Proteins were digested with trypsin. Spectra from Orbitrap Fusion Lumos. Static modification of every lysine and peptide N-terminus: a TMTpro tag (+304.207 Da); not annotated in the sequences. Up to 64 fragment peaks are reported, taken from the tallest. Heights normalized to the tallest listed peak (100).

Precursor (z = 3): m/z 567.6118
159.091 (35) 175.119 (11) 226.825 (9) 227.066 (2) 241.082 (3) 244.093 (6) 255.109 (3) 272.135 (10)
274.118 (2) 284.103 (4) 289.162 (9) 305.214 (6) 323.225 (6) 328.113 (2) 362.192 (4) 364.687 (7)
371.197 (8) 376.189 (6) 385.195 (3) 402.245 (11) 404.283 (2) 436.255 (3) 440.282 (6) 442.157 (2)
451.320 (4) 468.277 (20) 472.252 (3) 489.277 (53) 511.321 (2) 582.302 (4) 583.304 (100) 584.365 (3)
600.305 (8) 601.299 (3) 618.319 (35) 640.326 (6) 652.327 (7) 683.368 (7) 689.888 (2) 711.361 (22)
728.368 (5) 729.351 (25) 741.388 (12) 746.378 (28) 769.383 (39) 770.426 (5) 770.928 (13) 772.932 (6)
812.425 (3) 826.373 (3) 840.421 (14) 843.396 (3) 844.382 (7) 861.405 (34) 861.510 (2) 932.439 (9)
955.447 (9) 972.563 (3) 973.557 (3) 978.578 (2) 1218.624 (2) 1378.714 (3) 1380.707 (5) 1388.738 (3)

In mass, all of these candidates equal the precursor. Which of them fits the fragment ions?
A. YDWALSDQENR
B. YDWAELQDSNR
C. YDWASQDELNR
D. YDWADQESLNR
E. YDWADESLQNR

D, sequence YDWADQESLNR. In terms of matched b and y ions, the counts are 8 for A, 9 for B, 9 for C, 13 for D and 10 for E.

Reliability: 0.99
Annotated peaks:
  159.091 immonium W
  175.119 y1
  244.093 internal DQ
  272.135 y2-NH3
  289.162 y2
  305.214 tag ion
  364.687 y6-H2O(2+)
  402.245 y3
  440.282 a1
  468.277 b1
  472.252 y4-NH3
  489.277 y4
  583.304 b2
  600.305 y5-H2O
  601.299 y5-NH3
  618.319 y5
  728.368 y6-H2O
  729.351 y6-NH3
  741.388 a3
  746.378 y6
  769.383 b3
  812.425 a4
  840.421 b4
  843.396 y7-H2O
  844.382 y7-NH3
  861.405 y7
  932.439 y8
  955.447 b5